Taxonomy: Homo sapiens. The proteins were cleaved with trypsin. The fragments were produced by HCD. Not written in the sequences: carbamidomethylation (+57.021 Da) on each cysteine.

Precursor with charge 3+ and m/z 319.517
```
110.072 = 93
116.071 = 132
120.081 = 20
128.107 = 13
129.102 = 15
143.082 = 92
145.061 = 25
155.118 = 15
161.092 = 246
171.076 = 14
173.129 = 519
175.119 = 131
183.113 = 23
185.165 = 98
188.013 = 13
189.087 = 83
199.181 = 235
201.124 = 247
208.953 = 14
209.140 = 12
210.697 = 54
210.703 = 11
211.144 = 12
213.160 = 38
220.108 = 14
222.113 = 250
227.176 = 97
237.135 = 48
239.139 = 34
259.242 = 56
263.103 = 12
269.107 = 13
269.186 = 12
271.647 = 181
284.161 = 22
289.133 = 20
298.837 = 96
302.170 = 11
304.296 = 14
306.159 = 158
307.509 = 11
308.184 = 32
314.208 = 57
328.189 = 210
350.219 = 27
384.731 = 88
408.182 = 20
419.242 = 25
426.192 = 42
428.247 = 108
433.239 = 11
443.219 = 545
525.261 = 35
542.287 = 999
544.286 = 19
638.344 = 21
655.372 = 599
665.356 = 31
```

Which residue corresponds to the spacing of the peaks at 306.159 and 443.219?
Taking the difference yields 137.060, in agreement with histidine (H), residue mass 137.059.

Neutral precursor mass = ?
(m/z − 1.00728) × 3 = 955.529 Da.

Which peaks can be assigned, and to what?
175.119: y1 +R; 306.159: y2 +M; 443.219: y3 +H; 222.113: y3++; 542.287: y4 +V; 271.647: y4++; 655.372: y5 +I; 328.189: y5++; 384.731: y6++ +L; 428.247: y7++ +S; 189.087: b2 +TS; 302.170: b3 +L; 289.133: y2-NH3; 426.192: y3-NH3; 525.261: y4-NH3; 638.344: y5-NH3; 419.242: y7-H2O++; 171.076: b2-H2O; 284.161: b3-H2O; 161.092: a2; 173.129: internal-SL-CO; 183.113: internal-SL-H2O; 185.165: internal-IV-CO; 199.181: internal-LI-CO; 201.124: internal-SL; 209.140: internal-VH-CO; 213.160: internal-IV; 227.176: internal-LI; 237.135: internal-VH; 269.107: internal-HM; 314.208: internal-SLI; 350.219: internal-IVH; 110.072: immonium H

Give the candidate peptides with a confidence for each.
TSLIVHMR [almost certain]

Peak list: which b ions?
b2 and b3.

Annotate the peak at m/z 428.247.
The ion at m/z 428.247 is y7++, corresponding to the last 7 residues (SLIVHMR), charge 2+.

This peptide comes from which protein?
Zinc finger protein 569 (ZNF569, Q5MCW4), residues 591 to 598.

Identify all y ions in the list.
y1, y2, y3, y4, y5, y6 and y7.